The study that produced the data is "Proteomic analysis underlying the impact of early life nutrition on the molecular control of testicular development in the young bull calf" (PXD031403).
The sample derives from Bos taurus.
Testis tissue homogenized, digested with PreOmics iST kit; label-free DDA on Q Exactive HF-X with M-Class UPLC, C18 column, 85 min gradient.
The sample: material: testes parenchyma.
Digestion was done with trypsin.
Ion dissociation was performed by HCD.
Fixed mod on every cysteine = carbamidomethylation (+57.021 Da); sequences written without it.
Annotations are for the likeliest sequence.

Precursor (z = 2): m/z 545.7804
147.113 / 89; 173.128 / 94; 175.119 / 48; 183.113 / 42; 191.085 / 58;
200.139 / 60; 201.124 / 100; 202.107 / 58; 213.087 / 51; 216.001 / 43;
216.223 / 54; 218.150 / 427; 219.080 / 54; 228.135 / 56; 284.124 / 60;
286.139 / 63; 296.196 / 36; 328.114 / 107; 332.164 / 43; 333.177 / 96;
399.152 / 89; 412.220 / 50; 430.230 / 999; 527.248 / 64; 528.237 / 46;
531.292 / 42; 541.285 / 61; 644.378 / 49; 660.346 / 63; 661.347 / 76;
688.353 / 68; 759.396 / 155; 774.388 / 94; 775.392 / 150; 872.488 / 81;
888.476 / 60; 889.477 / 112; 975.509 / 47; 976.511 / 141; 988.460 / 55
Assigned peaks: {"175.119": "y1 +R", "531.292": "y4 +LNE", "644.378": "y5 +I", "759.396": "y6 +D", "872.488": "y7 +L", "219.080": "b2 +M(ox)A", "332.164": "b3 +L", "191.085": "a2"}
Putative IDs:
- M(ox)ALDILNER: high, 90%
Mass error: -2.4 ppm
Cleavages seen: 5 of 8
Measured neutral mass: 1089.546 Da
Residues whose order the peaks leave open: M1-A2, L6-E8
Another precursor seems to contribute: LGDVYVNDAFGTAHR/3 at m/z 545.60, with b3 286.139, y5 541.285, y6 688.353, y9 988.460